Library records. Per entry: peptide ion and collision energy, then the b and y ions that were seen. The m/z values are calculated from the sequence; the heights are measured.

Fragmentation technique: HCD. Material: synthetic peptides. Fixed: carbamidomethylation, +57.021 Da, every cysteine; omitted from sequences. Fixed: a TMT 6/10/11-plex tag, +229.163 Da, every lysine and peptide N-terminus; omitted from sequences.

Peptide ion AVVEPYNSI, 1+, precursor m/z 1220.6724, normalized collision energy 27
301.207 : 8 <b1>
333.177 : 2 <y3>
400.276 : 21 <b2>
499.344 : 25 <b3>
593.293 : 18 <y5>
628.387 : 100 <b4>
722.336 : 4 <y6>
725.440 : 4 <b5>
821.404 : 1 <y7>
888.503 : 12 <b6>
1002.546 : 12 <b7>
1089.578 : 10 <b8>

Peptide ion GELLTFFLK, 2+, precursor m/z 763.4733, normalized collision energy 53
287.192 : 29 <b1>
376.276 : 16 <y1>
416.234 : 100 <b2>
489.360 : 5 <y2>
529.318 : 38 <b3>
636.428 : 2 <y3>
642.402 : 16 <b4>
743.450 : 6 <b5>
890.518 : 1 <b6>

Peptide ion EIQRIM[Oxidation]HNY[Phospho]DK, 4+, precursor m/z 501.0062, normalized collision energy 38
359.213 : 26 <b1>
376.276 : 100 <y1>
378.732 : 42 <b4²⁺>
385.216 : 8 <b7³⁺>
423.231 : 25 <b8³⁺>
424.691 : 20 <y4²⁺>
435.274 : 16 <b5²⁺>
472.297 : 20 <b2>
491.303 : 96 <y2>
493.221 : 16 <y5²⁺>
504.241 : 9 <b9³⁺>
508.792 : 34 <b6²⁺>
542.583 : 8 <b10³⁺>
548.271 : 2 <y10³⁺>
566.738 : 3 <y6²⁺>
577.321 : 31 <b7²⁺>
600.355 : 7 <b3>
634.343 : 9 <b8²⁺>
734.332 : 30 <y3>
813.371 : 3 <b10²⁺>
848.375 : 9 <y4>
1016.576 : 2 <b6>

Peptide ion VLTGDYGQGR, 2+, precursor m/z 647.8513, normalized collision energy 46
175.119 : 51 <y1>
232.140 : 14 <y2>
329.239 : 68 <b1>
360.199 : 5 <y3>
417.220 : 13 <y4>
442.323 : 29 <b2>
543.370 : 13 <b3>
580.284 : 100 <y5>
600.392 : 10 <b4>
695.311 : 4 <y6>
715.419 : 64 <b5>
752.332 : 7 <y7>
853.380 : 7 <y8>
878.482 : 4 <b6>
935.504 : 4 <b7>
966.464 : 8 <y9>

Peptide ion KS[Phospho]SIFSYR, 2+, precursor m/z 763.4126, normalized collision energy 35
175.119 : 100 <y1>
338.182 : 24 <y2>
425.214 : 28 <y3>
551.309 : 4 <b5²⁺>
572.283 : 29 <y4>
587.428 : 37 <b1>
754.426 : 12 <b2>
772.399 : 43 <y6>

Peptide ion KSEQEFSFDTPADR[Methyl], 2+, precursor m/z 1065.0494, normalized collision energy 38
189.135 : 77 <y1>
472.251 : 22 <y4>
573.299 : 100 <y5>
587.428 : 30 <b1>
647.856 : 10 <b7²⁺>
688.326 : 5 <y6>
778.904 : 30 <b9²⁺>
803.503 : 12 <b3>
829.427 : 6 <b10²⁺>
931.561 : 13 <b4>
970.986 : 7 <b13²⁺>
1060.604 : 14 <b5>
1069.495 : 8 <y9>
1198.537 : 7 <y10>
1207.672 : 11 <b6>
1294.704 : 10 <b7>
1542.671 : 8 <y13>
1556.800 : 44 <b9>
1825.937 : 7 <b12>
1940.964 : 9 <b13>

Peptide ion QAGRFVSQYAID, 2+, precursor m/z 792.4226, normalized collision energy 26
247.129 : 8 <y2>
318.166 : 1 <y3>
358.229 : 9 <b1>
429.266 : 3 <b2>
444.766 : 3 <b6²⁺>
481.229 : 2 <y4>
488.282 : 2 <b7²⁺>
552.312 : 14 <b8²⁺>
633.843 : 34 <b9²⁺>
642.388 : 1 <b4>
669.362 : 100 <b10²⁺>
725.904 : 81 <b11²⁺>
789.457 : 1 <b5>
888.525 : 4 <b6>
942.457 : 3 <y8>
975.557 : 1 <b7>
1103.616 : 3 <b8>
1155.579 : 2 <y10>
1226.616 : 4 <y11>
1266.679 : 2 <b9>
1337.716 : 5 <b10>

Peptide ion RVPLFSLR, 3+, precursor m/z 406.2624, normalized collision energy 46
175.119 : 100 <y1>
193.639 : 66 <b1²⁺>
243.174 : 3 <b2²⁺>
288.203 : 11 <y2>
291.700 : 12 <b3²⁺>
348.242 : 11 <b4²⁺>
375.235 : 24 <y3>
386.271 : 32 <b1>
421.776 : 3 <b5²⁺>
485.340 : 2 <b2>
522.303 : 31 <y4>
582.393 : 2 <b3>
635.388 : 12 <y5>
695.477 : 7 <b4>
732.440 : 12 <y6>
831.509 : 1 <y7>

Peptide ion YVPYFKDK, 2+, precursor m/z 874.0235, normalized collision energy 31
376.276 : 42 <y1>
393.234 : 46 <b1>
491.303 : 8 <y2>
492.302 : 78 <b2>
589.355 : 2 <b3>
628.376 : 33 <y6²⁺>
628.876 : 16 <b6²⁺>
677.910 : 18 <y7²⁺>
686.389 : 22 <b7²⁺>
752.418 : 4 <b4>
848.561 : 6 <y3>
899.486 : 3 <b5>
995.629 : 6 <y4>
1158.692 : 4 <y5>
1255.745 : 100 <y6>
1256.744 : 38 <b6>
1354.813 : 16 <y7>
1371.771 : 21 <b7>

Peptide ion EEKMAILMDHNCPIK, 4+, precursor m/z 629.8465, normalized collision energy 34
293.710 : 5 <y3²⁺>
359.213 : 7 <b1>
373.725 : 3 <y4²⁺>
376.276 : 61 <y1>
423.260 : 2 <b3²⁺>
488.255 : 2 <b2>
488.781 : 7 <b4²⁺>
489.360 : 22 <y2>
499.276 : 4 <y6²⁺>
524.299 : 25 <b5²⁺>
552.967 : 11 <b10³⁺>
580.841 : 36 <b6²⁺>
586.413 : 66 <y3>
590.981 : 17 <b11³⁺>
637.383 : 31 <b7²⁺>
702.903 : 10 <b8²⁺>
735.394 : 2 <y10²⁺>
746.443 : 20 <y4>
760.417 : 100 <b9²⁺>
828.946 : 6 <b10²⁺>
860.486 : 9 <y5>
976.554 : 3 <b4>
1047.591 : 4 <b5>
1160.675 : 2 <b6>
1273.759 : 2 <b7>
1519.826 : 2 <b9>

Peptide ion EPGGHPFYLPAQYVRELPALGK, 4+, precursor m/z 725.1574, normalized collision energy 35
354.187 : 27 <b5²⁺>
357.739 : 2 <y5²⁺>
359.213 : 14 <b1>
376.276 : 4 <y1>
402.714 : 7 <b6²⁺>
433.297 : 9 <y2>
476.248 : 25 <b7²⁺>
513.287 : 2 <b3>
546.381 : 4 <y3>
557.780 : 23 <b8²⁺>
570.308 : 24 <b4>
606.387 : 1 <y9²⁺>
614.322 : 6 <b9²⁺>
617.418 : 2 <y4>
687.919 : 3 <y10²⁺>
698.367 : 1 <b11²⁺>
707.367 : 43 <b5>
714.471 : 15 <y5>
751.948 : 4 <y11²⁺>
787.467 : 6 <y12²⁺>
835.993 : 100 <y13²⁺>
847.139 : 1 <y21³⁺>
892.535 : 19 <y14²⁺>
956.598 : 2 <y7>
974.067 : 24 <y15²⁺>
1047.601 : 10 <y16²⁺>
1096.127 : 11 <y17²⁺>
1114.552 : 2 <b8>
1227.636 : 1 <b9>
1670.979 : 1 <y13>